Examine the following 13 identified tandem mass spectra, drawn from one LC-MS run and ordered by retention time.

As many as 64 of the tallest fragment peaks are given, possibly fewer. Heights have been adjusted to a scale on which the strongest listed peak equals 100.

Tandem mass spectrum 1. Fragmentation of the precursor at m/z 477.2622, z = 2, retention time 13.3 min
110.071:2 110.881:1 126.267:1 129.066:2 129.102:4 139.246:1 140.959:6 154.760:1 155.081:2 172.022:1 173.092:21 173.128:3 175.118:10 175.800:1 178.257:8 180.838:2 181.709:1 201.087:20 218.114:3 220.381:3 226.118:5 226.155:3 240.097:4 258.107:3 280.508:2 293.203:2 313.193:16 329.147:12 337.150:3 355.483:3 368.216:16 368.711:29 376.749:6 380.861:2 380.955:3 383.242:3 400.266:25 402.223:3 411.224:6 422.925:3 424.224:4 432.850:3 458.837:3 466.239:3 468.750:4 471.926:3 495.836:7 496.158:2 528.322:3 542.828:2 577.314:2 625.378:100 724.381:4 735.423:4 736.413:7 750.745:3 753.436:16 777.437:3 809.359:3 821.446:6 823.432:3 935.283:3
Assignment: AEQPQPKR
Assignment confidence: firm
Monoisotopic mass: 952.5090 Da
Share of listed intensity explained: 65%
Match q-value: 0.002
From protein: CDC42 small effector protein 2 (CDC42SE2, Q9NRR3)
Protein positions: 13-20
Fragment assignments: 175.118 y1, 400.266 y3, 528.322 y4, 625.378 y5, 313.193 y5(2+), 753.436 y6, 201.087 b2, 329.147 b3, 383.242 y3-17, 736.413 y6-17, 368.711 y6-17(2+), 173.092 a2, 468.750 parent-17(2+), 226.118 QP internal, 226.155 PK internal, 240.097 EQ-18 internal, 258.107 EQ internal

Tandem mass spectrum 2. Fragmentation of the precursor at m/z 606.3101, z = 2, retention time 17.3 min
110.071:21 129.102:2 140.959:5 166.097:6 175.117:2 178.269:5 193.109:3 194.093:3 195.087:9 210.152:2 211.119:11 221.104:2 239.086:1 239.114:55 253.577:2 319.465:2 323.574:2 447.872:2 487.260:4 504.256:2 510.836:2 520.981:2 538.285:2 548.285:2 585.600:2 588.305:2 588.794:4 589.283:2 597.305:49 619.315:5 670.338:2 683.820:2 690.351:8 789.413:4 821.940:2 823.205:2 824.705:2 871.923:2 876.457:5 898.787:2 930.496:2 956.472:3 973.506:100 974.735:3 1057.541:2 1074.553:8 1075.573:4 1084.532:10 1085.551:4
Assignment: HTPSVAASSQAR
Assignment confidence: firm
Monoisotopic mass: 1210.6054 Da
Share of listed intensity explained: 76%
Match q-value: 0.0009
From protein: Dedicator of cytokinesis protein 8 (DOCK8, Q8NF50)
Protein positions: 319-330
Fragment assignments: 175.117 y1, 548.285 y5, 619.315 y6, 690.351 y7, 789.413 y8, 876.457 y9, 973.506 y10, 487.260 y10(2+), 1074.553 y11, 239.114 b2, 956.472 y10-17, 1057.541 y11-17, 221.104 b2-18, 504.256 b5-18, 211.119 a2, 597.305 parent-18(2+), 110.071 H immonium

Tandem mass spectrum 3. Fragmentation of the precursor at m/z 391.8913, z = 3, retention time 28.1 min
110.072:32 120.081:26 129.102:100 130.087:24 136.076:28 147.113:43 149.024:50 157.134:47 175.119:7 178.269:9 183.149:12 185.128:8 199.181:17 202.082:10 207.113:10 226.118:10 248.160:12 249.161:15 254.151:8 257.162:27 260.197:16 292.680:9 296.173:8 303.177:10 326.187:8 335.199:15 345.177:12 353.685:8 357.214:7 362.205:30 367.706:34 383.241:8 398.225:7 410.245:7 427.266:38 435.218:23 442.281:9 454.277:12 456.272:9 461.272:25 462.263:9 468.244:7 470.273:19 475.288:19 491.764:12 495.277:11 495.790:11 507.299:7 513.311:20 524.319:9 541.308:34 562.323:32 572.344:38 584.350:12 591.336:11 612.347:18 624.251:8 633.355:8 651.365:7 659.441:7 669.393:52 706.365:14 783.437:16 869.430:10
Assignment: AIREAATSNLK
Assignment confidence: firm
Monoisotopic mass: 1172.6513 Da
Share of listed intensity explained: 37%
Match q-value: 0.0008
From protein: Serine/threonine-protein phosphatase 2A 65 kDa regulatory subunit A alpha isoform (PPP2R1A, P30153)
Protein positions: 457-467
Fragment assignments: 147.113 y1, 260.197 y2, 461.272 y4, 562.323 y5, 633.355 y6, 495.277 y9(2+), 185.128 b2, 470.273 b4, 541.308 b5, 612.347 b6, 129.102 y1-18, 130.087 y1-17, 357.214 y3-17, 157.134 a2, 442.281 a4, 513.311 a5, 584.350 a6

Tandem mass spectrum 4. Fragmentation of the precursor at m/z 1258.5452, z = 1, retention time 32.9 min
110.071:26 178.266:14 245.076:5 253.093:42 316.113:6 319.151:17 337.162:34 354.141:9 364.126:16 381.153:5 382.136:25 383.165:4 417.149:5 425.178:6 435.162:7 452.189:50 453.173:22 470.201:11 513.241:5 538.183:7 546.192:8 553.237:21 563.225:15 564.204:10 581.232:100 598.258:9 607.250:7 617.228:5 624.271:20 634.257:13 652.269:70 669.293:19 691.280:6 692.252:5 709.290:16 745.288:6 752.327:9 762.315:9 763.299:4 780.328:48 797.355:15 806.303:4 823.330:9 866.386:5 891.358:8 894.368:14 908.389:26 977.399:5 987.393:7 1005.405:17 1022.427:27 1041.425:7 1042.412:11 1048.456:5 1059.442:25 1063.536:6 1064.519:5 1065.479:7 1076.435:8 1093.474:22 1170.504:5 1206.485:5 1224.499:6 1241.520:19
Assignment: AQHDEAQQNAF
Assignment confidence: firm
Monoisotopic mass: 1257.5374 Da
Share of listed intensity explained: 70%
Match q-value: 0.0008
From protein: Immunoglobulin G-binding protein A (spa, P38507)
Protein positions: 37-47
Fragment assignments: 1059.442 y9, 337.162 b3, 452.189 b4, 581.232 b5, 652.269 b6, 780.328 b7, 908.389 b8, 1022.427 b9, 1093.474 b10, 563.225 b5-18, 564.204 b5-17, 634.257 b6-18, 762.315 b7-18, 763.299 b7-17, 891.358 b8-17, 1005.405 b9-17, 1076.435 b10-17, 553.237 a5, 624.271 a6, 1241.520 parent-17, 245.076 DE internal, 253.093 HD internal, 316.113 DEA internal, 364.126 HDE-18 internal, 381.153 QHD internal, 382.136 HDE internal, 453.173 HDEA internal, 110.071 H immonium

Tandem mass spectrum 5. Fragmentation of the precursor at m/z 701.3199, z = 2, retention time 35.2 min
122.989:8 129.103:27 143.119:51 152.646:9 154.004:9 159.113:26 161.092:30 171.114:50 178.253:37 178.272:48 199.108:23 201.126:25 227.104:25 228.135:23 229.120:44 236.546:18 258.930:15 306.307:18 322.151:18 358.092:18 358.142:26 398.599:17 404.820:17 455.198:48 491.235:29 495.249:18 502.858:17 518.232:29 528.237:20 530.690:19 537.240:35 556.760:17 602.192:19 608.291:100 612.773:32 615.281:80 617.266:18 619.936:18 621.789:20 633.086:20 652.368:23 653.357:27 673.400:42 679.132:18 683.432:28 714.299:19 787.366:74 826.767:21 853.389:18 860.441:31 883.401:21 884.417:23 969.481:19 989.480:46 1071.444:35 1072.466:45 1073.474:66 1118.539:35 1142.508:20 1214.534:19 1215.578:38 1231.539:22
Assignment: VAGDSKNDPPMEAA
Assignment confidence: firm
Monoisotopic mass: 1400.6242 Da
Share of listed intensity explained: 29%
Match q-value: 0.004
Fragment assignments: 161.092 y2, 518.232 y5, 615.281 y6, 1231.539 y12, 171.114 b2, 228.135 b3, 787.366 b8, 884.417 b9, 491.235 b10(2+), 556.760 b11(2+), 612.773 b12-17(2+), 143.119 a2, 358.142 PME internal, 455.198 PPME internal

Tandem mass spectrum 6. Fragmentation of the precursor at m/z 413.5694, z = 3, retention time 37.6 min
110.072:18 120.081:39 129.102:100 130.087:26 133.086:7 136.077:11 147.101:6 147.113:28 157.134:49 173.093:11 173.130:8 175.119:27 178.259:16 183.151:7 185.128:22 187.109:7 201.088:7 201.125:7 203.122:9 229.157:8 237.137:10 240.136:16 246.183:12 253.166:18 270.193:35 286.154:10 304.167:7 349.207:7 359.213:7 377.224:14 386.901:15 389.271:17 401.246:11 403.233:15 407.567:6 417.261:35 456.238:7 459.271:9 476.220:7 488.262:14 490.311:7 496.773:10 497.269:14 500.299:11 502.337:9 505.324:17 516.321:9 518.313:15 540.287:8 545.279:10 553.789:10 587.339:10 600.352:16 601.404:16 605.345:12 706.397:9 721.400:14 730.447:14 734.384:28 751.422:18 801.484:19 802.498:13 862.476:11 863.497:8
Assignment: RLFTSEKMVK
Assignment confidence: firm
Monoisotopic mass: 1237.6853 Da
Share of listed intensity explained: 51%
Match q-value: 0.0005
From protein: Abnormal spindle-like microcephaly-associated protein (ASPM, Q8IZT6)
Protein positions: 771-780
Fragment assignments: 147.113 y1, 246.183 y2, 377.224 y3, 505.324 y4, 253.166 y4(2+), 721.400 y6, 270.193 b2, 417.261 b3, 518.313 b4, 605.345 b5, 734.384 b6, 862.476 b7, 497.269 b8(2+), 129.102 y1-18, 130.087 y1-17, 229.157 y2-17, 359.213 y3-18, 500.299 b4-18, 587.339 b5-18, 488.262 b8-18(2+), 389.271 a3, 706.397 a6, 407.567 parent-18(3+), 476.220 SEKM internal, 120.081 F immonium

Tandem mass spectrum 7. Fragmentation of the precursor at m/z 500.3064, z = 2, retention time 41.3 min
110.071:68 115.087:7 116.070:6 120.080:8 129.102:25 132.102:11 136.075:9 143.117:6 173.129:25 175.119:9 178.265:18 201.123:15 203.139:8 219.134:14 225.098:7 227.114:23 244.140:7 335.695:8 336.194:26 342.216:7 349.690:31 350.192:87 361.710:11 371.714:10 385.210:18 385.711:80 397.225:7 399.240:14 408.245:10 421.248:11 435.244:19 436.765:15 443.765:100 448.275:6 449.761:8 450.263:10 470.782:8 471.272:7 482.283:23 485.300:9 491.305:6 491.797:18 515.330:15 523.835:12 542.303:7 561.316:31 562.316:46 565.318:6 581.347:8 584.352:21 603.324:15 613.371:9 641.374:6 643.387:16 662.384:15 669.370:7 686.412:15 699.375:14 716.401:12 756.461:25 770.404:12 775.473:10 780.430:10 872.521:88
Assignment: SRLQGVRAL
Assignment confidence: good
Monoisotopic mass: 998.5985 Da
Share of listed intensity explained: 12%
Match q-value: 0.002
From protein: BOS complex subunit NOMO1 (NOMO1, Q15155)
Protein positions: 1189-1197
Fragment assignments: 132.102 y1, 203.139 y2, 515.330 y5, 643.387 y6, 244.140 b2, 542.303 b5, 641.374 b6, 399.240 b7(2+), 342.216 y3-17, 448.275 y8-17(2+), 227.114 b2-17, 491.305 parent-18(2+), 491.797 parent-17(2+)

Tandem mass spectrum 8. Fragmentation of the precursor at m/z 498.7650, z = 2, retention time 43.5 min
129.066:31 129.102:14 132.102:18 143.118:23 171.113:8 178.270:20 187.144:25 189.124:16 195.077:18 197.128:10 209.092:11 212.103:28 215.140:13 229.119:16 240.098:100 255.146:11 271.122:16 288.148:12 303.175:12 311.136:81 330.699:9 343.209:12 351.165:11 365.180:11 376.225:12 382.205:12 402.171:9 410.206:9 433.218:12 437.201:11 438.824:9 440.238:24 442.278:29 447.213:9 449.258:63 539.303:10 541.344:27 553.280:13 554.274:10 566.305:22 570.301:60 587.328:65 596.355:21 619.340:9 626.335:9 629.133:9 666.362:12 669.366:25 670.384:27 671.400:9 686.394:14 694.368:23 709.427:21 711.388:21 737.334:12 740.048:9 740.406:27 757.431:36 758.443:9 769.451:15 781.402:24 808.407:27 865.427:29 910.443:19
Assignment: [Gln->pyro-Glu]-QQAVRQNGL
Assignment confidence: firm
Monoisotopic mass: 995.5148 Da
Share of listed intensity explained: 45%
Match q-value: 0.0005
From protein: TraB domain-containing protein (TRABD, Q9H4I3)
Protein positions: 135-143
Fragment assignments: 132.102 y1, 189.124 y2, 587.328 y5, 686.394 y6, 757.431 y7, 240.098 b2, 311.136 b3, 410.206 b4, 566.305 b5, 694.368 b6, 808.407 b7, 865.427 b8, 433.218 b8(2+), 171.113 y2-18, 570.301 y5-17, 669.366 y6-17, 740.406 y7-17, 212.103 a2

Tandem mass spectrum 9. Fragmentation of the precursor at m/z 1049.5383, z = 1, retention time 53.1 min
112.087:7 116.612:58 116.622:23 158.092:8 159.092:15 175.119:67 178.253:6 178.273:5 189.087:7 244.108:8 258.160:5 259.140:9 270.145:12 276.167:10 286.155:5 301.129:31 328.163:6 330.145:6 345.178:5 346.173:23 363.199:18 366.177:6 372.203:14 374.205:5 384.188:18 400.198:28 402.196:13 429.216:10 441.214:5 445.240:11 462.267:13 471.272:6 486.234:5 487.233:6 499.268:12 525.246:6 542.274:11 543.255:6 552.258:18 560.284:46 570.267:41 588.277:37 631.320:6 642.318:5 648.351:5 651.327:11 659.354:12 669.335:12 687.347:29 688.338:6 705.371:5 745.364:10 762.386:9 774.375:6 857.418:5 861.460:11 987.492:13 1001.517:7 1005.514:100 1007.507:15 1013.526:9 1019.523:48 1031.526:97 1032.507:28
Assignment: STVGGWVSTR
Assignment confidence: firm
Monoisotopic mass: 1048.5302 Da
Share of listed intensity explained: 56%
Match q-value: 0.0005
From protein: Alkyldihydroxyacetonephosphate synthase, peroxisomal (AGPS, O00116)
Protein positions: 308-317
Fragment assignments: 175.119 y1, 276.167 y2, 363.199 y3, 462.267 y4, 648.351 y5, 705.371 y6, 762.386 y7, 861.460 y8, 189.087 b2, 345.178 b4, 402.196 b5, 588.277 b6, 687.347 b7, 774.375 b8, 631.320 y5-17, 688.338 y6-17, 745.364 y7-17, 384.188 b5-18, 570.267 b6-18, 669.335 b7-18, 857.418 b9-18, 374.205 a5, 560.284 a6, 659.354 a7, 1031.526 parent-18, 1032.507 parent-17, 244.108 GW internal, 258.160 WV-28 internal, 286.155 WV internal, 301.129 GGW internal, 400.198 VGGW internal, 112.087 R-17 immonium, 159.092 W immonium

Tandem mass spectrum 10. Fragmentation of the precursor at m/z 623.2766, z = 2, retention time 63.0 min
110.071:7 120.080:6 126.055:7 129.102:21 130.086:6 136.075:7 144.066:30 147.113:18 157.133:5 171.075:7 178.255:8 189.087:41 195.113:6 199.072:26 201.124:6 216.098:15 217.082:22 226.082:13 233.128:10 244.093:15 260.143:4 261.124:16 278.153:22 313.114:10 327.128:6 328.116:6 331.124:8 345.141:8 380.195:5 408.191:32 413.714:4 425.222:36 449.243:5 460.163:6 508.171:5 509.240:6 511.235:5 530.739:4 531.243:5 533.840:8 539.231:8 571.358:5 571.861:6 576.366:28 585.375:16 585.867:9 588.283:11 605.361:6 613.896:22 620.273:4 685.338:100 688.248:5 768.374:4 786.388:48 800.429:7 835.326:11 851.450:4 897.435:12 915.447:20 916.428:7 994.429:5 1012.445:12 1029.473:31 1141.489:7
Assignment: DTNETPYFMK
Assignment confidence: firm
Monoisotopic mass: 1244.5383 Da
Share of listed intensity explained: 65%
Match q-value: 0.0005
From protein: X-ray repair cross-complementing protein 5 (XRCC5, P13010)
Protein positions: 625-634
Fragment assignments: 147.113 y1, 278.153 y2, 425.222 y3, 588.283 y4, 685.338 y5, 786.388 y6, 1029.473 y8, 217.082 b2, 331.124 b3, 460.163 b4, 129.102 y1-18, 130.086 y1-17, 260.143 y2-18, 261.124 y2-17, 408.191 y3-17, 768.374 y6-18, 1012.445 y8-17, 199.072 b2-18, 313.114 b3-18, 189.087 a2, 216.098 TN internal, 226.082 NE-18 internal, 244.093 NE internal, 327.128 TNE-18 internal, 345.141 TNE internal, 509.240 TPYF internal, 539.231 PYFM internal, 120.080 F immonium, 136.075 Y immonium

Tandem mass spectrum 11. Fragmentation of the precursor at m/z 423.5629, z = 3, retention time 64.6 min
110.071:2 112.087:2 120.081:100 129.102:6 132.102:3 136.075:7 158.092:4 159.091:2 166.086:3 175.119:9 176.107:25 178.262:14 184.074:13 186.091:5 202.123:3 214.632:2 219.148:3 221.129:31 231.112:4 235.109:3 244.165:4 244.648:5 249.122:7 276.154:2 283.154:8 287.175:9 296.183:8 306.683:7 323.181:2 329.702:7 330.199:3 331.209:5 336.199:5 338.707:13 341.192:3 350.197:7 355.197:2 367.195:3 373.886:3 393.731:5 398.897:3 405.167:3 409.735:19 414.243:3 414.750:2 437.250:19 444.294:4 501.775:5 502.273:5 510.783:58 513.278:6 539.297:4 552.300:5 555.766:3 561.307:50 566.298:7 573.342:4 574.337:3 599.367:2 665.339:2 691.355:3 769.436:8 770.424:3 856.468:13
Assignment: FTFSGRELVGR
Assignment confidence: firm
Monoisotopic mass: 1267.6673 Da
Share of listed intensity explained: 60%
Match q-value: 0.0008
From protein: Neuroblast differentiation-associated protein AHNAK (AHNAK, Q09666)
Protein positions: 5666-5676
Fragment assignments: 175.119 y1, 331.209 y3, 444.294 y4, 573.342 y5, 287.175 y5(2+), 393.731 y7(2+), 437.250 y8(2+), 510.783 y9(2+), 561.307 y10(2+), 249.122 b2, 158.092 y1-17, 769.436 y7-17, 856.468 y8-17, 501.775 y9-18(2+), 502.273 y9-17(2+), 552.300 y10-18(2+), 231.112 b2-18, 221.129 a2, 235.109 FS internal, 112.087 R-17 immonium, 120.081 F immonium

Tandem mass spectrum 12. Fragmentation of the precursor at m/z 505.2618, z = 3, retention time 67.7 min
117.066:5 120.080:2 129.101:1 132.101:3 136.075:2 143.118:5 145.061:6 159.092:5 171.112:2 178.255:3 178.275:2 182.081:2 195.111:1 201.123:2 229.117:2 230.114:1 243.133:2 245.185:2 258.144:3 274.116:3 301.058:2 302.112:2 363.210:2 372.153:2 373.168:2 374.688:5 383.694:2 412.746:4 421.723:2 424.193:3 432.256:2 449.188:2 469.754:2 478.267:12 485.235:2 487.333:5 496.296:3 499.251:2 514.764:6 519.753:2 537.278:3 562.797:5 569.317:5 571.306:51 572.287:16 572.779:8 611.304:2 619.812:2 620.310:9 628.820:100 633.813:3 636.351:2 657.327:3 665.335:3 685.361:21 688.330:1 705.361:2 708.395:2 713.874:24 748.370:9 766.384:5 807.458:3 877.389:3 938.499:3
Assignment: SGIDWMVRHGRSL
Assignment confidence: firm
Monoisotopic mass: 1512.7620 Da
Share of listed intensity explained: 73%
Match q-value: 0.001
From protein: Stalled ribosome sensor GCN1 (GCN1, Q92616)
Protein positions: 2475-2487
Fragment assignments: 132.101 y1, 432.256 y4, 569.317 y5, 363.210 y6(2+), 412.746 y7(2+), 478.267 y8(2+), 571.306 y9(2+), 628.820 y10(2+), 685.361 y11(2+), 713.874 y12(2+), 145.061 b2, 258.144 b3, 373.168 b4, 201.123 y2-18, 708.395 y6-17, 807.458 y7-17, 938.499 y8-17, 469.754 y8-17(2+), 562.797 y9-17(2+), 619.812 y10-18(2+), 620.310 y10-17(2+), 705.361 y12-17(2+), 117.066 a2, 499.251 parent-18(3+), 143.118 GI-28 internal, 171.112 GI internal, 229.117 ID internal, 274.116 DW-28 internal, 302.112 DW internal, 159.092 W immonium

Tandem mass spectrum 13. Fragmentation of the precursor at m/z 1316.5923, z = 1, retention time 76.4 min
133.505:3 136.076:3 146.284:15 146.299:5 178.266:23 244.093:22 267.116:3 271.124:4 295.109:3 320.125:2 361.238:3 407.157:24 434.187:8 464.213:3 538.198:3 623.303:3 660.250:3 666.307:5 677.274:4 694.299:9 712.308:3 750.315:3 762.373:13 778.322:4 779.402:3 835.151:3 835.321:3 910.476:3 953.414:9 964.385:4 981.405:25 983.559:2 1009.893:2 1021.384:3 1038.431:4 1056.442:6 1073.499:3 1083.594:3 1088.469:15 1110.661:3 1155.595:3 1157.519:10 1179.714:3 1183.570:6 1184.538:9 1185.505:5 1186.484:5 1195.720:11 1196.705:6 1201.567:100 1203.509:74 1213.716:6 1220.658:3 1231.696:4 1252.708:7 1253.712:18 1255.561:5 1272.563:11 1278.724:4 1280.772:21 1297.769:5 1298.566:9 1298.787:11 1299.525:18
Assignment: DQYMRTGEGFL
Assignment confidence: firm
Monoisotopic mass: 1315.5867 Da
Share of listed intensity explained: 44%
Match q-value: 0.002
Fragment assignments: 623.303 y6, 779.402 y7, 1073.499 y9, 1201.567 y10, 244.093 b2, 407.157 b3, 538.198 b4, 694.299 b5, 981.405 b8, 1038.431 b9, 1185.505 b10, 762.373 y7-17, 1183.570 y10-18, 1184.538 y10-17, 677.274 b5-17, 778.322 b6-17, 964.385 b8-17, 666.307 a5, 953.414 a8, 1298.566 parent-18, 267.116 YM-28 internal, 295.109 YM internal, 136.076 Y immonium

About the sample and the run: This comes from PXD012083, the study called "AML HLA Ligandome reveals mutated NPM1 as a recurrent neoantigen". The sample comes from Homo sapiens. Conditions of this sample: clinical group: acute myeloid leukemia; extract: HLA-bound peptides (immunoprecipitation). Keep in mind that nobody digested this sample with a protease before measuring it. Tandem mass spectra were obtained by HCD.